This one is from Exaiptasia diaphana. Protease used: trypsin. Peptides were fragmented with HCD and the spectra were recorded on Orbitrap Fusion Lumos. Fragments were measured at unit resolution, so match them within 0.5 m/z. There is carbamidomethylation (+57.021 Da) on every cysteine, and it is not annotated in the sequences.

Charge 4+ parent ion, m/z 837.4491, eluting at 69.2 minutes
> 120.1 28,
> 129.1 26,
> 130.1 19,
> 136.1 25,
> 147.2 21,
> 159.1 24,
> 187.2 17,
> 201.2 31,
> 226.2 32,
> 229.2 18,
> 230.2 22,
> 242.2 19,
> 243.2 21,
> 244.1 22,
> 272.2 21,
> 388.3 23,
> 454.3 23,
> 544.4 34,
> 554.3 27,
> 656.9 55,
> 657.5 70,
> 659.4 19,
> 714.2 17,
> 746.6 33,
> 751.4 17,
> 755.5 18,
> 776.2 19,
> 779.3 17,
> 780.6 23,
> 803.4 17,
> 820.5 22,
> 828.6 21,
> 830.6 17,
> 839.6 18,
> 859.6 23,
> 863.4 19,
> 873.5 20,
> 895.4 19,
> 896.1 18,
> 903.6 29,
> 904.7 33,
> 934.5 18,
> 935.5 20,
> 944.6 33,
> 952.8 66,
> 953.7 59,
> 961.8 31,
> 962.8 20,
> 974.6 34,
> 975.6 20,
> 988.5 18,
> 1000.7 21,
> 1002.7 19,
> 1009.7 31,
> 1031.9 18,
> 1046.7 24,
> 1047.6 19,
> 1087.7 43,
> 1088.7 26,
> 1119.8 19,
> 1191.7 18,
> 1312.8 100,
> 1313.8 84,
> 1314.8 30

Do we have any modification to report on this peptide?
Negative.

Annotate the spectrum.
147.2 [y1 +K] | 388.3 [y3 +LK] | 544.4 [y5 +GV] | 659.4 [y6 +D] | 746.6 [y7 +S] | 859.6 [y8 +I] | 974.6 [y9 +D] | 1087.7 [y10 +L] | 1312.8 [y12 +PQ] | 656.9 [y12^2] | 863.4 [y16^2] | 1031.9 [y19^2 +HSI] | 820.5 [y23^3] | 230.2 [b2 +QT] | 988.5 [b10] | 755.5 [b15^2] | 904.7 [b18^2 +IAN] | 961.8 [b19^2 +N] | 129.1 [y1-H2O] | 554.3 [b6-NH3] | 975.6 [y9 iso1] | 1088.7 [y10 iso1] | 1313.8 [y12 iso1]

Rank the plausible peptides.
QTVGNACGTVAIIHSIANNIPQLDISDGVLKK
Posterior probability: 99%